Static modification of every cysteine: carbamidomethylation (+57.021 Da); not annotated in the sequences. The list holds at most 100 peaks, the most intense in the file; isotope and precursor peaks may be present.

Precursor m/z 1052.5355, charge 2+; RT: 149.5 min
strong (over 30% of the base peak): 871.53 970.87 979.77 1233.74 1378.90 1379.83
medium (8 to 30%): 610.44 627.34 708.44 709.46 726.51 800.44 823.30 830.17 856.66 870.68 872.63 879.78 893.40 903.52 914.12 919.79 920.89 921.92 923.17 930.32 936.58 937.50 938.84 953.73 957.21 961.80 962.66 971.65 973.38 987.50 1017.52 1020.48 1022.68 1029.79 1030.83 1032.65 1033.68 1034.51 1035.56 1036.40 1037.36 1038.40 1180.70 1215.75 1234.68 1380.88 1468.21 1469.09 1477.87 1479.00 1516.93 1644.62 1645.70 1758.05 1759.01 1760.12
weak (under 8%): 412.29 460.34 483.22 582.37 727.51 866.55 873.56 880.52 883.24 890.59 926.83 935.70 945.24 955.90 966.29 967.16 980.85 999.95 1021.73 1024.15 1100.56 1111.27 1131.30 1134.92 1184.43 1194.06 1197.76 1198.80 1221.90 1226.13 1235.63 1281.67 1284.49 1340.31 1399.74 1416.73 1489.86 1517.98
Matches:
  VVGGENAVPHSWPWQISLQ - almost certain
Chemical formula: C97H142N26O27
Peptide ends: one end was not made by the enzyme
Residues the ladder does not order: G3-A7, H10-W12, P13-W14, S17-L18
Peaks accounted for:
460.34 → y4
610.44 → b7-NH3
627.34 → b7
708.44 → b8-H2O
709.46 → b8-NH3
726.51 → b8
727.51 → b8 isotope
871.53 → y7
872.63 → y7 isotope
879.78 → b16^2
953.73 → y17^2
970.87 → b18-H2O^2
979.77 → b18^2
1215.75 → b12-H2O
1233.74 → b12
1234.68 → b12 isotope
1281.67 → y10
1378.90 → y11
1379.83 → y11 isotope
1477.87 → y12
1516.93 → b14
1517.98 → b14 isotope
1758.05 → b16
1759.01 → b16 isotope

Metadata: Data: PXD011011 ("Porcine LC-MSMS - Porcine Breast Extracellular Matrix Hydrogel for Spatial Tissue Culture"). The sample was prepared from Sus scrofa domesticus. The sample: material: decellularized breast fatty tissue extracellular matrix. Digestion of the proteins employed trypsin. Measured on LTQ Orbitrap Elite. Fragment masses are of low resolution, good to about 0.5 m/z.